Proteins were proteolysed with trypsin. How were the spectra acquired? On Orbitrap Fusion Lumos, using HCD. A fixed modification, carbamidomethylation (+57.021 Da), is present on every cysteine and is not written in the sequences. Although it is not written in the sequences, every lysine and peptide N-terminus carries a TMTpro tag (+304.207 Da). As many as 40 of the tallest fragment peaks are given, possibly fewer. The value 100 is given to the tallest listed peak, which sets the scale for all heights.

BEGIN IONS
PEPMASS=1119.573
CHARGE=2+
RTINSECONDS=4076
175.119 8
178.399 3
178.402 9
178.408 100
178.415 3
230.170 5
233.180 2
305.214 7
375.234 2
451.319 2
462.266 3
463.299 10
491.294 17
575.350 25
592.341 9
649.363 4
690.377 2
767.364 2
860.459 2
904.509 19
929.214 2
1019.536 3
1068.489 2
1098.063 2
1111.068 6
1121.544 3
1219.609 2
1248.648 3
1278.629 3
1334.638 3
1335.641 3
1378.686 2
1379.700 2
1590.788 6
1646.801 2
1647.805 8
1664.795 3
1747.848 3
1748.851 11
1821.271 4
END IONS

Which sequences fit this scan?
* WTGPNMEVDTLDISSIR (very strong, 99%)

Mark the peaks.
y1 at 175.119, whole tag at 305.214, y3 at 375.234, y4 at 462.266, a1 at 463.299, b1 at 491.294, y5 at 575.350, b2 at 592.341, b3 at 649.363, y6 at 690.377, b5 at 860.459, y8 at 904.509, y9 at 1019.536, parent-NH3 2+ at 1111.068, b8 at 1219.609, b9 at 1334.638, b9 isotope at 1335.641, y12 at 1378.686, y12 isotope at 1379.700, y15 at 1646.801, y16 at 1747.848

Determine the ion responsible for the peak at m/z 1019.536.
Identity of m/z 1019.536: y9 - the last 9 residues (DTLDISSIR), charge 1+.

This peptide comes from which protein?
1-phosphatidylinositol 4,5-bisphosphate phosphodiesterase beta-3 (PLCB3, Q01970), residues 54 to 70.